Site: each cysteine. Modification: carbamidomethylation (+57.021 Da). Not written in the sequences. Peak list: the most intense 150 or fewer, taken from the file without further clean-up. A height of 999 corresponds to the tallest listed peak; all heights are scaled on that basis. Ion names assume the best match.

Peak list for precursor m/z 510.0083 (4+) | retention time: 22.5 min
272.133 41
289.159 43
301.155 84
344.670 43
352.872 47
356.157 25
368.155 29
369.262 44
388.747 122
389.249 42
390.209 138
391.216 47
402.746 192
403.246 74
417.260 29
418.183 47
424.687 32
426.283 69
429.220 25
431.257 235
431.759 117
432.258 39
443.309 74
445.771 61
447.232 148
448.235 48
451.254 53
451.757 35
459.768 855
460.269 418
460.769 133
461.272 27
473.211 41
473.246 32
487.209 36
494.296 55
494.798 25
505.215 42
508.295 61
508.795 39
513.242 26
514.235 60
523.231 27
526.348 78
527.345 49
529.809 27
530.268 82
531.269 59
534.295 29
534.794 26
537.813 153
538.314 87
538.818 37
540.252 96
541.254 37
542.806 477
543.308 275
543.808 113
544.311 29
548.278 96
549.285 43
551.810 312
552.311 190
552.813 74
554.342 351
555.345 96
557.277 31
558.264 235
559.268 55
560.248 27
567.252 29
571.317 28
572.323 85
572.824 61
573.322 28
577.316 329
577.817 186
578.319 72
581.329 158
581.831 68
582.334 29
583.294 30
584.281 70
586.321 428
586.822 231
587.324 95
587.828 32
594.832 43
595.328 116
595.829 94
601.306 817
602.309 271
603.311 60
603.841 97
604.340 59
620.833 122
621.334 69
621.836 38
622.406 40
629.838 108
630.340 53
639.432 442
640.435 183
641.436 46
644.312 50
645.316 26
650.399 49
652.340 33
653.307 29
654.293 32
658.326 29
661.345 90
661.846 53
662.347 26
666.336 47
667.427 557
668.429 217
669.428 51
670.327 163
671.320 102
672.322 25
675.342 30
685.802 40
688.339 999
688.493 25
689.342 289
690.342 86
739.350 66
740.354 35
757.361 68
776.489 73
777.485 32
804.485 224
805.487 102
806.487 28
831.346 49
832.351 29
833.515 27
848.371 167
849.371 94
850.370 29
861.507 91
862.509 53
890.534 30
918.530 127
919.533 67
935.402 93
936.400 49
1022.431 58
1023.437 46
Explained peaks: 289.159 y2 | 390.209 y3 | 447.232 y4 | 530.268 y5 | 601.306 y6 | 301.155 y6++ | 688.339 y7 | 344.670 y7++ | 848.371 y8 | 424.687 y8++ | 935.402 y9 | 1022.431 y10 | 560.248 y11++ | 685.802 y14++ | 369.262 b3 | 426.283 b4 | 554.342 b5 | 667.427 b6 | 804.485 b7 | 402.746 b7++ | 861.507 b8 | 431.257 b8++ | 918.530 b9 | 459.768 b9++ | 508.295 b10++ | 551.810 b11++ | 595.328 b12++ | 675.342 b13++ | 272.133 y2-NH3 | 429.220 y4-H2O | 513.242 y5-NH3 | 583.294 y6-H2O | 584.281 y6-NH3 | 670.327 y7-H2O | 831.346 y8-NH3 | 650.399 b6-NH3 | 451.254 b9-NH3++ | 542.806 b11-H2O++ | 586.321 b12-H2O++ | 666.336 b13-H2O++ | 526.348 a5 | 639.432 a6 | 776.489 a7 | 833.515 a8 | 890.534 a9 | 356.157 T(-18.01)GTN internal | 403.246 b7++ M+1 | 431.759 b8++ M+1 | 432.258 b8++ M+2 | 448.235 y4 M+1 | 451.757 b9-NH3++ M+1 | 460.269 b9++ M+1 | 460.769 b9++ M+2 | 461.272 b9++ M+3 | 508.795 b10++ M+1 | 531.269 y5 M+1 | 543.308 b11-H2O++ M+1 | 543.808 b11-H2O++ M+2 | 544.311 b11-H2O++ M+3 | 552.311 b11++ M+1 | 552.813 b11++ M+2 | 555.345 b5 M+1 | 586.822 b12-H2O++ M+1 | 587.324 b12-H2O++ M+2 | 587.828 b12-H2O++ M+3 | 595.829 b12++ M+1 | 602.309 y6 M+1 | 603.311 y6 M+2 | 640.435 a6 M+1 | 641.436 a6 M+2 | 668.429 b6 M+1 | 669.428 b6 M+2 | 689.342 y7 M+1 | 690.342 y7 M+2 | 805.487 b7 M+1 | 806.487 b7 M+2 | 832.351 y8-NH3 M+1 | 849.371 y8 M+1 | 850.370 y8 M+2 | 862.509 b8 M+1 | 919.533 b9 M+1 | 936.400 y9 M+1 | 1023.437 y10 M+1
Ranked matches:
  RVLGQLHGGPSSCSAT(-18.01)GTNR: very likely
Modifications: dehydration on T16
Molecular formula: C82H137N31O28S
Bonds covered: 16 of 19
From protein: Protease 1 (P15636)
Residues: 409-428
Species: Achromobacter lyticus
Precursor neutral mass: 2036.004 Da
Residues whose order the peaks leave open: R1-L3, N19-R20

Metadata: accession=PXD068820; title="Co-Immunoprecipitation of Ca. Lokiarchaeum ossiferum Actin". Biological source: Candidatus Lokiarchaeum ossiferum. The sample: material: formaldehyde-crosslinked cell lysate; treatment: anti-Lokiactin antibody pull-down; extract: immunoprecipitation, on-bead digest. Enzymatic digestion was performed using trypsin. The instrument in this experiment was timsTOF HT.